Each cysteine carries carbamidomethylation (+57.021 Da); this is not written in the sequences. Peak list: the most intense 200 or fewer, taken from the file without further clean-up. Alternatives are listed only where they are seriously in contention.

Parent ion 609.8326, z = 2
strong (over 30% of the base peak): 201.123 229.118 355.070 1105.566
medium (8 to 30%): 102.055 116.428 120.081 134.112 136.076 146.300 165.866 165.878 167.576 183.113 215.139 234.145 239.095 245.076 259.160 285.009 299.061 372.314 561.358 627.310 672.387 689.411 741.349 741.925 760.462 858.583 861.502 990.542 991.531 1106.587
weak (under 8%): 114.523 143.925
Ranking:
- IDETAQTLLSK (prob. 99%)
Theoretical neutral mass: 1217.6503 Da; Bond coverage: 7 of 10; Protein match: DinB-like domain-containing protein (BKP66_10340, A0AAP7N8F8); Location: 44-54; Organism: Bacillus amyloliquefaciens; Order taken from the database: T7-L9, S10-K11
Assigned peaks: imm(E) 102.06, a2+ 201.12, TL internal 215.14, b2+ 229.12, y2+ 234.15, DE internal 245.08, y5+ 561.36, y6-NH3+ 672.39, y6+ 689.41, b7-H2O+ 741.35, y7+ 760.46, y8+ 861.50, y9+ 990.54, y10+ 1105.57

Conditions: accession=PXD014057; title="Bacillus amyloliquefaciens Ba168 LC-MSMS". The specimen is from Bacillus amyloliquefaciens. Experimental condition: strain: Ba168 (CGMCC 6462); material: culture supernatant proteins; medium: inorganic nitrogen medium (glucose, ammonium sulfate); time: 72 h; extract: ammonium sulfate precipitate, tryptic digest. Cleavage enzyme: trypsin. The measurements were made on Q Exactive.